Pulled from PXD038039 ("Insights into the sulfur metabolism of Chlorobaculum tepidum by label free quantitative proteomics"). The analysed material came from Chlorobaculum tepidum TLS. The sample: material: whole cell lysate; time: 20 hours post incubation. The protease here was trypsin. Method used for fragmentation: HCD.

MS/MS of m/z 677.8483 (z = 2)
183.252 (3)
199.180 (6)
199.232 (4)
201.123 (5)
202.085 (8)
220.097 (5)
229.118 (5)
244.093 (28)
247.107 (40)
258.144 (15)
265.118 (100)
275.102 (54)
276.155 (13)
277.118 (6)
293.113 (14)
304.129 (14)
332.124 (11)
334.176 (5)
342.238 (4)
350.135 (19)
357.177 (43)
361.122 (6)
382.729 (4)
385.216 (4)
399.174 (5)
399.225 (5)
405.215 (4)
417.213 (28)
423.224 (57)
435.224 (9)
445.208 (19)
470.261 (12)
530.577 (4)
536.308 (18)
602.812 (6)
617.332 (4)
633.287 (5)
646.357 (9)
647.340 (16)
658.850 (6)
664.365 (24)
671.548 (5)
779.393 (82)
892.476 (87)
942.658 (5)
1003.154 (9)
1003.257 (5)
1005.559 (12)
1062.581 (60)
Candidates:
#1 EYGLIDQIFEK (99%)
PTMs: none
Monoisotopic mass: 1353.6816 Da
Precursor mass error: +0.3 ppm
Explained intensity: 79%
Cleavages seen: 8 of 10
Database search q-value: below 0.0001
From protein: ATP-dependent Clp protease proteolytic subunit (clpP, Q8KC73)
Position in protein: 207-217
Taxon: Chlorobaculum tepidum
Neutral mass: 1353.682 Da
Fragment matches: 265.118 -> a2+; 892.476 -> y7+; 779.393 -> y6+; 1062.581 -> y9+; 423.224 -> y3+; 275.102 -> b2-H2O+; 357.177 -> internal-IDQ; 244.093 -> internal-DQ; 664.365 -> y5+; 350.135 -> b3+; 445.208 -> b4-H2O+; 536.308 -> y4+; 647.340 -> y5-NH3+; 258.144 -> y2-H2O+; 293.113 -> b2+; 276.155 -> y2+; 1005.559 -> y8+; 470.261 -> internal-LIDQ; 332.124 -> b3-H2O+; 646.357 -> y5-H2O+; 277.118 -> internal-FE; 201.123 -> internal-ID-CO; 229.118 -> internal-ID; 399.225 -> internal-GLID; 334.176 -> internal-YGL; 405.215 -> y3-H2O+